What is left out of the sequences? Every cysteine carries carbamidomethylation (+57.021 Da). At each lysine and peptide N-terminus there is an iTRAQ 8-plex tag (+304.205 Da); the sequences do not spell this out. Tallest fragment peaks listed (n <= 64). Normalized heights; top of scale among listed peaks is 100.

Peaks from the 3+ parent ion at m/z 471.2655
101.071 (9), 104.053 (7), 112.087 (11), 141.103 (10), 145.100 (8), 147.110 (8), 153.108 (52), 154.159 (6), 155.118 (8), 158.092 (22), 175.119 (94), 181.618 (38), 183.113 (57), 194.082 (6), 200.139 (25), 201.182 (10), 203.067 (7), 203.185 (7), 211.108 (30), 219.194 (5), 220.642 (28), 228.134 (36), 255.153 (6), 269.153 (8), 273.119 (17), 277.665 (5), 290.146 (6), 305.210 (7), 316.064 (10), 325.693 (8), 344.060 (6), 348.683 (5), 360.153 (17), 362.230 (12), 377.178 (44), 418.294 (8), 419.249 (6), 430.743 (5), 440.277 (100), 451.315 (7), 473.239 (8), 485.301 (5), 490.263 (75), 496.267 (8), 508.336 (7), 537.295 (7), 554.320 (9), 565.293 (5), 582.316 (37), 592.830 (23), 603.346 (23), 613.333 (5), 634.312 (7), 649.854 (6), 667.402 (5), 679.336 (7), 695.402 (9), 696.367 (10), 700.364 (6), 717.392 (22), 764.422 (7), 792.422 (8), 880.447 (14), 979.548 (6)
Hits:
1. LNYNLLSDR 0.99
Modified residues: only the fixed ones
Monoisotopic mass: 1410.7774 Da
Mass error: -1.9 ppm
Explained intensity: 36%
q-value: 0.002
From protein: Proline and arginine rich end leucine rich repeat protein (PRELP, A0A8C2R371)
Position in protein: 314-322
Protein's organism: Capra hircus
Fragment annotation:
y_1: 175.119
y_4: 490.263
y_3: 377.178
y_5: 603.346
y_6: 717.392
y_1-17: 158.092
y_3-17: 360.153
y_2-17: 273.119
y_7: 880.447
R-17 immonium: 112.087
b_3: 695.402
b_1: 418.294
b_4-17: 792.422
y_4-17: 473.239
y_2: 290.146
y_6-17: 700.364
a_3: 667.402

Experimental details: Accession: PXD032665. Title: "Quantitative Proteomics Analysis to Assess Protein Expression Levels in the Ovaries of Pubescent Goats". This one is from Capra hircus. Conditions of this sample: strain: Anhui white goat; material: ovary; itraq mix: prepubertal and pubertal ovaries. The peptides result from digestion with trypsin. Tandem mass spectra were obtained on Q Exactive HF.